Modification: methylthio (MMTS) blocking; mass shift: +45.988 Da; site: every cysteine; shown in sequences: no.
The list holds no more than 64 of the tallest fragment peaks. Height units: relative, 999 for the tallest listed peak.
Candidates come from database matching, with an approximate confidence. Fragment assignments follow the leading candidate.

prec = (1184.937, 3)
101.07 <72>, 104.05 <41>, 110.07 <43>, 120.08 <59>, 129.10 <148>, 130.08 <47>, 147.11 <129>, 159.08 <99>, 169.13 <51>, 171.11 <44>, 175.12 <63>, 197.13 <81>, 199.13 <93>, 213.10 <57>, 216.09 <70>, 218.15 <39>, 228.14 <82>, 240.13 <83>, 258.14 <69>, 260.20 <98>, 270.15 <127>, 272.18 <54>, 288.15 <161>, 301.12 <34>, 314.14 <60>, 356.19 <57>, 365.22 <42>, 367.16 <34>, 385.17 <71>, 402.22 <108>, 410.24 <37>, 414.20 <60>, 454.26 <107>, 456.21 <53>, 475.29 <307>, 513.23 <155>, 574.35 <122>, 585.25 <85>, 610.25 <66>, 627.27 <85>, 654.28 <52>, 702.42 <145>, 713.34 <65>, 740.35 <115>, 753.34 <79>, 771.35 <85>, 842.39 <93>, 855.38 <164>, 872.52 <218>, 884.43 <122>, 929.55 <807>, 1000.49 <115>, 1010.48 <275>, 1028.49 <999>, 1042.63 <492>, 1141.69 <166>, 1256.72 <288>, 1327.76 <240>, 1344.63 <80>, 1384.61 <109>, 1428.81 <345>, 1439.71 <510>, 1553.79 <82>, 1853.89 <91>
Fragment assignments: imm. Q 101.07, y1-H2O 129.10, y1 147.11, int(PV-CO) 169.13, int(LG) 171.11, int(PV) 197.13, b2-H2O 240.13, b2 258.14, y2 260.20, int(PES) 314.14, int(QNL) 356.19, int(PESA) 385.17, b4 454.26, b9-H2O++ 456.21, y4 475.29, int(PESAQ) 513.23, y5 574.35, int(PESAQN) 627.27, y6 702.42, b7 713.34, b8 842.39, y8 872.52, b17++ 884.43, y9 929.55, a10 1000.49, b10-H2O 1010.48, b10 1028.49, y10 1042.63, y11 1141.69, y12 1256.72, y13 1327.76, y14 1428.81
First choice: KEPVGSDESVPESAQNLDELTADVLGGLQVSQIK
P(correct): 0.99
Elemental formula: C151H250N40O58
Calculated mass: 3551.7843 Da
Bonds covered: 18 of 33
Neutral mass: 3551.789 Da
Order taken from the database: K1-E2, P3-V4, G5-D7, S9-V10, P11-L17, D18-L20, G27-L28, S31-Q32

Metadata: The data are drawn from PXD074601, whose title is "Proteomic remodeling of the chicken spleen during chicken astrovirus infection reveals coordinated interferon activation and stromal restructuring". The sample originates from Gallus gallus. Sample details: strain: specific-pathogen-free White Leghorn; material: spleen; time: 4 days post-infection. The peptides result from digestion with trypsin. The experiment used Q Exactive as its mass spectrometer.